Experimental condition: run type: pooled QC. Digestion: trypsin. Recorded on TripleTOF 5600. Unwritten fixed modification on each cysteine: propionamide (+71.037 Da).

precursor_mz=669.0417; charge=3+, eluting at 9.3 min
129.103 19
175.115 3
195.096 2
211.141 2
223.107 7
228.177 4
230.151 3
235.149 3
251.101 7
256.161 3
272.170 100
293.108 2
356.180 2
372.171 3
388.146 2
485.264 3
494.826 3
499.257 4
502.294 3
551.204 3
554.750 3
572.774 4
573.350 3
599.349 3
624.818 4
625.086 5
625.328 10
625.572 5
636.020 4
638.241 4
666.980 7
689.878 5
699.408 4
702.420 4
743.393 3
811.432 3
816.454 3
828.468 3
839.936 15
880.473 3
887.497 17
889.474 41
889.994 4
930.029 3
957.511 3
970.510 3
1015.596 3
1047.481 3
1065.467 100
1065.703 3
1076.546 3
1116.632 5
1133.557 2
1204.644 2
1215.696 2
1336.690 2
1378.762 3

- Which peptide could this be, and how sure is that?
  VKVGNEYVTKGQTVQQVK [99%]

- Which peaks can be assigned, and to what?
  * 889.474 = b8
* 129.103 = y1-H2O
* 887.497 = y8
* 839.936 = y15++
* 689.878 = y12++
* 1116.632 = y10
* 702.420 = y6
* 636.020 = y17+++
* 743.393 = b14-H2O++
* 811.432 = y14++
* 816.454 = b15++
* 880.473 = b16++
* 1015.596 = y9
* 502.294 = y4
* 485.264 = y4-NH3
* 599.349 = y11-H2O++
* 1378.762 = y12
* 211.141 = b2-NH3
* 1215.696 = y11